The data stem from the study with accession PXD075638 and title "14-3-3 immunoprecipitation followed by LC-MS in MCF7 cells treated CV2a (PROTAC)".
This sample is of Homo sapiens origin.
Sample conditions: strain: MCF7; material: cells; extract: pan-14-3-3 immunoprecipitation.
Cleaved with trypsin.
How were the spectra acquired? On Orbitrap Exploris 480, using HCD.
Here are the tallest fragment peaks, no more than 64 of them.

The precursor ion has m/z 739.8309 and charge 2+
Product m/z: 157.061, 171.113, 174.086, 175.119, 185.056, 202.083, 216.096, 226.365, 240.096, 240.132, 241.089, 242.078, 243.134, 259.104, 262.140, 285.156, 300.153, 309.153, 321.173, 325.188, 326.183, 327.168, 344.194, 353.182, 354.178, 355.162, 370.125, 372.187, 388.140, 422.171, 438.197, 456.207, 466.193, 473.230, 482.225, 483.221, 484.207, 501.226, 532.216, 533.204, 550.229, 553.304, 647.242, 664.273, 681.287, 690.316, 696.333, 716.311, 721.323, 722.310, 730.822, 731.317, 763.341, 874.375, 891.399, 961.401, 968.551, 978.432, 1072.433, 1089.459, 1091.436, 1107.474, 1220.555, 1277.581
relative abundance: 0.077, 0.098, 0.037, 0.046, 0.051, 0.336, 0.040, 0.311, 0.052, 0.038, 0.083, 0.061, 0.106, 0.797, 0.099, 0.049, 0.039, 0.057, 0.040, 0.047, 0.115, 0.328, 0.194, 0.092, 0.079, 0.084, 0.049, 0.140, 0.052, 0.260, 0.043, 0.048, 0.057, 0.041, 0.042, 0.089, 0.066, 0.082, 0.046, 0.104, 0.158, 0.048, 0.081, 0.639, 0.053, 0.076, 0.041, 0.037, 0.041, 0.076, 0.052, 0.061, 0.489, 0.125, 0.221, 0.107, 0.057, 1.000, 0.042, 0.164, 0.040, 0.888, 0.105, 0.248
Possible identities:
1) SNGLESQVNQC[+57.0215]DK: very strong, 99%
Theoretical neutral mass: 1477.6467 Da
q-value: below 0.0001
Peak labels: y(2) at 262.140; y(3) at 422.171; y(4) at 550.229; y(5) at 664.273; y(6) at 763.341; y(7) at 891.399; y(8) at 978.432; y(9) at 1107.474; y(10) at 1220.555; y(11) at 1277.581; b(2) at 202.083; b(3) at 259.104; b(4) at 372.187; b(5) at 501.226; y(4)-H2O at 532.216; y(4)-NH3 at 533.204; y(5)-NH3 at 647.242; y(7)-NH3 at 874.375; y(8)-NH3 at 961.401; y(9)-H2O at 1089.459; b(2)-NH3 at 185.056; b(3)-NH3 at 242.078; b(4)-H2O at 354.178; b(4)-NH3 at 355.162; b(5)-H2O at 483.221; b(5)-NH3 at 484.207; a(2) at 174.086; a(4) at 344.194; p-H2O^2 at 730.822; p-NH3^2 at 731.317; internal-GL at 171.113; internal-SQ at 216.096; internal-LE at 243.134; internal-NGL at 285.156; internal-GLE at 300.153